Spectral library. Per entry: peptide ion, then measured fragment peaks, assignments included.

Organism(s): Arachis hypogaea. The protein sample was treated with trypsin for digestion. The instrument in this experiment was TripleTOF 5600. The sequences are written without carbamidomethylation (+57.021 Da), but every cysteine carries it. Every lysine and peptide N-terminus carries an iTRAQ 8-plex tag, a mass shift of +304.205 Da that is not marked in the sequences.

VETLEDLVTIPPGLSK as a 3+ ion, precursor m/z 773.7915
136.075	43	?
145.105	19	?
201.182	34	?
203.183	15	?
219.199	24	?
259.095	25	?
285.141	16	?
288.203	39	?
305.207	16	?
404.277	28	b1
451.309	19	?
451.321	23	y1
451.779	48	y6²⁺
510.220	18	?
538.349	17	y2
566.348	20	?
634.373	15	b3
706.416	17	?
706.463	14	?
747.453	13	b4
805.478	16	?
805.516	17	y5
901.578	17	?
902.513	15	?
902.545	100	y6
902.579	52	?
902.603	20	?
925.474	19	?
991.477	15	?
991.514	60	b6
991.551	48	?
1104.573	13	?
1104.613	31	b7
1104.648	15	?
1241.630	19	?
1259.702	16	?
1304.710	21	?
1304.739	13	b9
1399.778	15	b10-H2O
1545.862	50	?
Match probability: 99%